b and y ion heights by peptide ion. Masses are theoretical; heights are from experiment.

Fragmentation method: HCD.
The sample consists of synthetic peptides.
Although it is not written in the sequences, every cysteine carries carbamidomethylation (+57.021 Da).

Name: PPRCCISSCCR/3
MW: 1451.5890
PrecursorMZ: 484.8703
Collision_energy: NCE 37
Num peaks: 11
175.119 23 y1
335.150 9 y2
336.141 7 b5 2+
436.199 4 b7 2+
495.180 9 y3
582.212 14 y4
629.749 4 y9 2+
669.244 33 y5
678.275 100 y10 2+
782.328 5 y6
1102.390 9 y8

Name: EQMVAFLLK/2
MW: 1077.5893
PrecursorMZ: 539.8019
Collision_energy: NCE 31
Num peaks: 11
147.113 21 y1
258.108 25 b2
260.197 32 y2
373.281 24 y3
389.149 4 b3
411.251 2 y7 2+
520.349 33 y4
591.386 100 y5
690.455 58 y6
819.407 2 b7
821.495 68 y7

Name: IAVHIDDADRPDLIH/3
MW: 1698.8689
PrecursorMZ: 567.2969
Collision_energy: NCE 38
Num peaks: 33
156.077 100 y1
185.128 21 b2
269.161 5 y2
284.197 1 b3
297.666 1 y5 2+
375.716 2 y6 2+
382.245 2 y3
421.256 6 b4
433.230 1 y7 2+
468.749 3 y8 2+
497.272 1 y4
526.262 1 y9 2+
534.340 1 b5
553.783 1 b10 2+
583.775 4 y10 2+
594.325 2 y5
640.318 5 y11 2+
649.367 1 b6
659.823 6 b12 2+
708.847 3 y12 2+
716.365 1 b13 2+
750.426 2 y6
758.381 1 y13 2+
764.394 1 b7
772.907 1 b14 2+
865.453 1 y7
936.490 2 y8
950.458 1 b9
1051.517 2 y9
1166.544 5 y10
1279.628 3 y11
1318.639 1 b12
1431.723 1 b13

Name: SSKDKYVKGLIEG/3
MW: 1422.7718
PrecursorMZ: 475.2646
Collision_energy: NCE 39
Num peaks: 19
175.071 62 b2
205.082 28 y2
273.648 4 b5 2+
303.166 26 b3
355.179 5 b6 2+
404.714 7 b7 2+
418.193 100 b4
468.761 26 b8 2+
488.271 30 y5
497.272 76 b9 2+
546.288 49 b5
553.814 77 b10 2+
610.356 8 b11 2+
616.366 15 y6
709.352 48 b6
808.420 57 b7
936.515 15 b8
993.536 16 b9
1106.620 13 b10

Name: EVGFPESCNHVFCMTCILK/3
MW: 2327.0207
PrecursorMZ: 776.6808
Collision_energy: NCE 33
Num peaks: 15
147.113 43 y1
229.118 30 b2
260.197 33 y2
286.140 35 b3
373.281 4 y3
533.312 7 y4
634.359 29 y5
835.370 28 y13 2+
899.891 12 y14 2+
925.430 7 y7
948.417 100 y15 2+
1050.462 12 y17 2+
1072.499 39 y8
1171.567 15 y9
1308.626 11 y10

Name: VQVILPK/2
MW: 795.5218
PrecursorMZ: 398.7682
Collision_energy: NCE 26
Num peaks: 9
147.113 9 y1
228.134 60 b2
244.166 100 y2
327.203 10 b3
349.234 3 y6 2+
357.250 21 y3
470.334 16 y4
569.402 77 y5
697.461 32 y6

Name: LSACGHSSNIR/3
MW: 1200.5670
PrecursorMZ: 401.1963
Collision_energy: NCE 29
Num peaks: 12
175.119 10 y1
201.123 7 b2
357.188 13 y6 2+
385.699 9 y7 2+
465.714 39 y8 2+
489.278 6 y4
501.233 51 y9 2+
544.749 100 y10 2+
576.310 19 y5
713.369 5 y6
770.390 18 y7
930.421 5 y8

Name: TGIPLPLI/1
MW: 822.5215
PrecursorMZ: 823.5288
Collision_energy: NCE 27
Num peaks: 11
159.076 1 b2
245.186 3 y2
272.160 7 b3
342.239 100 y3
369.213 22 b4
455.323 3 y4
482.297 27 b5
552.376 56 y5
579.350 4 b6
665.460 2 y6
692.434 6 b7

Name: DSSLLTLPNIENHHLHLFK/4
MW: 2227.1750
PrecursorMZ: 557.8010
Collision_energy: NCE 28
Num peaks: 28
147.113 3 y1
203.066 9 b2
290.098 5 b3
294.181 5 y2
397.737 2 y6 2+
403.182 5 b4
407.265 4 y3
429.903 1 y10 3+
466.267 1 y7 2+
500.269 42 y12 3+
516.266 3 b5
523.288 2 y8 2+
537.963 7 y13 3+
544.324 5 y4
587.809 4 y9 2+
609.341 1 y15 3+
617.314 5 b6
644.352 7 y10 2+
657.408 3 y5
701.373 12 y11 2+
749.899 100 y12 2+
794.467 3 y6
806.441 13 y13 2+
856.965 18 y14 2+
913.507 7 y15 2+
931.526 1 y7
1045.569 2 y8
1174.612 2 y9